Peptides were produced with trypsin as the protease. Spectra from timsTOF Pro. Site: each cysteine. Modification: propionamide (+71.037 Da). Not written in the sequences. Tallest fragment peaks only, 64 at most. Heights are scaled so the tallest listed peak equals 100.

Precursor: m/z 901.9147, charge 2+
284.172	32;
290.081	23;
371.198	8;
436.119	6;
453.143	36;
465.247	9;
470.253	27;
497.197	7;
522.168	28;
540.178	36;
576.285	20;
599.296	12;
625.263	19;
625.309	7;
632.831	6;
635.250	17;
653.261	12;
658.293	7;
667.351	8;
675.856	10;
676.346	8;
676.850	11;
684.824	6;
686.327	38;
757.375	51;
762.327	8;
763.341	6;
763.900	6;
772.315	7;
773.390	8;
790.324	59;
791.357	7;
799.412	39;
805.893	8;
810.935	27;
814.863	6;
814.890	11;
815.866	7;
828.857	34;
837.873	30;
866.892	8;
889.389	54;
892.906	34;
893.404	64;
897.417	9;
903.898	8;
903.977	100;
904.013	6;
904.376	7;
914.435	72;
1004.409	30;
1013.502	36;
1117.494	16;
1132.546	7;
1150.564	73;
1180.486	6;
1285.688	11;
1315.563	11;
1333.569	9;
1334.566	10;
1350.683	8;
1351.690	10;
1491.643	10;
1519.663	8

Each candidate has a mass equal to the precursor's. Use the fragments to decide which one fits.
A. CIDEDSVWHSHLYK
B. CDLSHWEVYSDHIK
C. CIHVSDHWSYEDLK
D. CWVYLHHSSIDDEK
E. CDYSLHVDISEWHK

Choice E (CDYSLHVDISEWHK). Count of matched b and y ions: 2 for A, 5 for B, 3 for C, 2 for D and 23 for E.

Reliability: confident, 99%
Annotation:
ion	m/z
y2	284.172
y3	470.253
y4	599.296
y5	686.327
y6	799.412
y7	914.435
y8	1013.502
y9	1150.564
y11	1350.683
y11²⁺	675.856
y12²⁺	757.375
y13²⁺	814.890
b2	290.081
b3	453.143
b4	540.178
b5	653.261
b6	790.324
b7	889.389
b8	1004.409
b9	1117.494
b11	1333.569
b12	1519.663
b13²⁺	828.857
y7-NH3	897.417
y9-H2O	1132.546
y13-H2O²⁺	805.893
b4-H2O	522.168
b5-H2O	635.250
b6-H2O	772.315
b11-H2O	1315.563
b11-H2O²⁺	658.293
a5	625.263
a6	762.327
precursor-H2O²⁺	892.906
precursor-NH3²⁺	893.404
internal LHVD	465.247
b11 iso1	1334.566
y11 iso1	1351.690